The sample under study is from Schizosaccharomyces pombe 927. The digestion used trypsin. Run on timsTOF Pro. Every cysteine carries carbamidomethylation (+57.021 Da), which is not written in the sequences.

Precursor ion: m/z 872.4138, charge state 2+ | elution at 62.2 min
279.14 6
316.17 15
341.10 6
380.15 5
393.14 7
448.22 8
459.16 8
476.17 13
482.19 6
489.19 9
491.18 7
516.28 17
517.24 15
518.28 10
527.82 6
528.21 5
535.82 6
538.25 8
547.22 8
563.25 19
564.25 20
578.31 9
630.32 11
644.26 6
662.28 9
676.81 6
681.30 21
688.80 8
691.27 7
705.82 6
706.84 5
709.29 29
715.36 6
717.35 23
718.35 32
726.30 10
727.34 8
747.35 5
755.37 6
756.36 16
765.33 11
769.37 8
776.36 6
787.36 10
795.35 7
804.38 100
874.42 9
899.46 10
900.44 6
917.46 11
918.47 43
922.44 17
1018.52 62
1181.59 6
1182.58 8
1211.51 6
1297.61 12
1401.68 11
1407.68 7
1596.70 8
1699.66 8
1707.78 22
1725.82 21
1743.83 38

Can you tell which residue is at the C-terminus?
Lysine, symbol K.

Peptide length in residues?
Length: 16 residues.

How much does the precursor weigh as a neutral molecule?
Taking the proton mass 1.00728 off the m/z and then multiplying by 2 gives 1742.813 Da.

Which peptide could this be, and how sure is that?
FSVNDYTLSSNGPQSK
Reliability: almost certain, 99%

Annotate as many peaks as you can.
y8 at 804.38 | y10 at 1018.52 | b6-NH3 at 709.29 | y7 at 717.35 | b5 at 563.25 | y5 at 516.28 | b8-H2O at 922.44 | b3-H2O at 316.17 | y6 at 630.32 | y9 at 917.46 | y8-NH3 at 787.36 | b6 at 726.30 | y9-H2O at 899.46 | b4 at 448.22 | y11 13C at 1182.58 | int NDY at 393.14 | y9-NH3 at 900.44 | y13++ at 705.82 | b11-NH3 at 1211.51 | y14++ at 755.37 | y11 at 1181.59

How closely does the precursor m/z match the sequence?
The calculated value is m/z 872.4128, and the resulting error is +1.1 ppm.

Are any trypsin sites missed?
Missed cleavages: none.

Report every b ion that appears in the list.
b4, b5 and b6.

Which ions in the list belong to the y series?
y5, y6, y7, y8, y9, y10, y11, y13 and y14.